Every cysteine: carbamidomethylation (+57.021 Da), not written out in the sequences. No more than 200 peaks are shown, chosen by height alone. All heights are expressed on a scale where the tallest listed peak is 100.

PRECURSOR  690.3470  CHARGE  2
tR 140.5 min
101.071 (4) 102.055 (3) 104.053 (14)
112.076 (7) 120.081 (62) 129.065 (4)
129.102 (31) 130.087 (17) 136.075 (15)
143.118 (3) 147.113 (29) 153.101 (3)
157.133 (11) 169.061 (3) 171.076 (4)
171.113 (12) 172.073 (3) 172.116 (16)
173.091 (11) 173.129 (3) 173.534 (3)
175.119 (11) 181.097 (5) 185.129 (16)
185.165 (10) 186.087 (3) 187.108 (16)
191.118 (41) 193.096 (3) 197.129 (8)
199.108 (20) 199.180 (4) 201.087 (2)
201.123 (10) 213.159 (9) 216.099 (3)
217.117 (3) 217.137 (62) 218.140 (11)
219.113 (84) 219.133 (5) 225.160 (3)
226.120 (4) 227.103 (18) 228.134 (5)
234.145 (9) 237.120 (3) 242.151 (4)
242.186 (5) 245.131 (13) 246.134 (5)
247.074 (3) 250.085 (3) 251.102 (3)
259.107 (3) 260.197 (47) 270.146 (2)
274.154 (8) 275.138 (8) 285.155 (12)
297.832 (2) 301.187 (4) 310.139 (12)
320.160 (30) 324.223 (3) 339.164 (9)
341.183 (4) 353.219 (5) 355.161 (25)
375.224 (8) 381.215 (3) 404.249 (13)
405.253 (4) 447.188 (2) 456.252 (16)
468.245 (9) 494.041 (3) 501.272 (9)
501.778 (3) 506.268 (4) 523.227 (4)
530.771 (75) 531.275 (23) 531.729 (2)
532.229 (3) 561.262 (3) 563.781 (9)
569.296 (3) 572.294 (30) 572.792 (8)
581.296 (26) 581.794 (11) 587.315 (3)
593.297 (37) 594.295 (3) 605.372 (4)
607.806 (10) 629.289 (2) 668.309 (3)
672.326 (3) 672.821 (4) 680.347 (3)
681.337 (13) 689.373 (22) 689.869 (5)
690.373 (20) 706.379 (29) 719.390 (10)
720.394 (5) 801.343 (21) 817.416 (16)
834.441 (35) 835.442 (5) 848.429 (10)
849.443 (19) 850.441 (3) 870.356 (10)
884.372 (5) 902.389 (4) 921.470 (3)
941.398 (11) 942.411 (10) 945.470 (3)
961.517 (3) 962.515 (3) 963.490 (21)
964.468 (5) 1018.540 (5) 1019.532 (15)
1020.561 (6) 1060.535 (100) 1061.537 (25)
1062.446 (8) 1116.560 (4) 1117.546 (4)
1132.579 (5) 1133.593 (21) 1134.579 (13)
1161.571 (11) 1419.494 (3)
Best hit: FATPEQISMDLK
Probability: 0.99
Molecular formula: C61H98N14O20S | Matched intensity: 58% | Cleavages seen: 10 of 11 | Protein match: ATP-dependent RNA helicase A (DHX9, Q08211) | Residues: 354-365 | Neutral mass: 1378.679 Da
Labelled peaks: imm Q 101.071, imm E 102.055, imm M 104.053, imm F 120.081, y1-H2O+ 129.102, y1-NH3+ 130.087, y1+ 147.113, int(TP-CO) 171.113, int(AT) 173.091, int(IS-CO) 173.129, int(TP-H2O) 181.097, a2+ 191.118, int(TP) 199.108, int(IS) 201.123, b2+ 219.113, int(PE) 227.103, int(QI) 242.151, y2-H2O+ 242.186, int(MD) 247.074, y2+ 260.197, int(ATP) 270.146, b3+ 320.160, int(PEQ) 355.161, y3+ 375.224, int(ISMD) 447.188, int(PEQI) 468.245, y4+ 506.268, y9++ 530.771, y9++ isotope 531.275, y10-H2O++ 572.294, y10-H2O++ isotope 572.792, y10++ 581.296, y10++ isotope 581.794, y5+ 593.297, y5+ isotope 594.295, y11-H2O++ 607.806, prec-H2O++ 681.337, y6+ 706.379, y7-NH3+ 817.416, y7+ 834.441, y7+ isotope 835.442, y8-H2O+ 945.470, y8+ 963.490, y9+ 1060.535, y9+ isotope 1061.537

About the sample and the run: The biological source of the sample is Homo sapiens. The sample: material: colorectal tissue, microdissected cells (FFPE); clinical group: normal mucosa. The experiment used HCD for fragmentation.